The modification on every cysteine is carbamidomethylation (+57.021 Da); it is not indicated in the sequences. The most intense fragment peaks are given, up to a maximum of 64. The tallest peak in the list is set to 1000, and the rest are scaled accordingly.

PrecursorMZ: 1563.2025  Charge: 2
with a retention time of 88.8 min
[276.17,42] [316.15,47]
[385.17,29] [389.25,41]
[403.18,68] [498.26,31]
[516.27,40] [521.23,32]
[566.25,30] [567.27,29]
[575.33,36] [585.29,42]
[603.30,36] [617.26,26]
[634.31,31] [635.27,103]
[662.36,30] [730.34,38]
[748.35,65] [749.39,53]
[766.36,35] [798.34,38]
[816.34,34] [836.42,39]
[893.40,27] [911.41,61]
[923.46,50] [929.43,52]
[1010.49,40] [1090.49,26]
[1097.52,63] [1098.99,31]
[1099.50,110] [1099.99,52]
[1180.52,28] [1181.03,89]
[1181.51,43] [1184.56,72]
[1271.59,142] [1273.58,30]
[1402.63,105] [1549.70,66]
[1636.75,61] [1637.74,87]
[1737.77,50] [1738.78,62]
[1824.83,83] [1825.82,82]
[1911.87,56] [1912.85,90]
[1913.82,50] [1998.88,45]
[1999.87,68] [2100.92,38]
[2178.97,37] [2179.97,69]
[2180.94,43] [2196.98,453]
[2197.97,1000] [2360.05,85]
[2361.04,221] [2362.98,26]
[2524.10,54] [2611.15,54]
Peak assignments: y(2) 276.17, int. SLD 316.15, b(4)-H2O 385.17, y(3) 389.25, b(4) 403.18, b(5)-H2O 498.26, b(5) 516.27, y(4) 575.33, b(6)-H2O 585.29, b(6) 603.30, y(5) 662.36, b(7)-H2O 748.35, y(6) 749.39, b(7) 766.36, y(7) 836.42, b(8)-H2O 911.41, y(8) 923.46, b(8) 929.43, y(9) 1010.49, y(21)-NH3++ 1090.49, y(10) 1097.52, y(21)++ 1098.99, y(22)++ 1180.52, y(11) 1184.56, y(12) 1271.59, y(13) 1402.63, y(14) 1549.70, y(15) 1636.75, y(15) isotope 1637.74, y(16) 1737.77, y(16) isotope 1738.78, y(17) 1824.83, y(18) 1911.87, y(19) 1998.88, y(19) isotope 1999.87, y(21)-H2O 2178.97, y(21)-NH3 2179.97, y(21) 2196.98, y(21) isotope 2197.97, y(22) 2360.05, y(22) isotope 2361.04
Assignment: SSLDLSYYPTSSSTSFMSSSSSSSSWLTR
Match probability: 0.99
Modified residues: none
Molecular formula: C133H201N33O52S
Calculated monoisotopic mass: 3124.3819 Da
Mass error: +2.7 ppm
Share of listed intensity explained: 77%
Source protein: Emerin (EMD, P50402)
Residues: 175-203
Order not shown by the fragments: S1-D4, P9-T10, T28-R29

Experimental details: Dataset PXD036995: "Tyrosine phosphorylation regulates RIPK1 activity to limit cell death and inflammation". Organism(s): Homo sapiens. Recorded for this sample: strain: HEK293T; material: cells; genotype: overexpression of Flag-tagged human RIPK1; treatment: anti-Flag pull-down of Flag-RIPK1; extract: anti-Flag immunoprecipitate, in-gel tryptic digest. Proteolysis was carried out with trypsin. Setup: Orbitrap Fusion, HCD.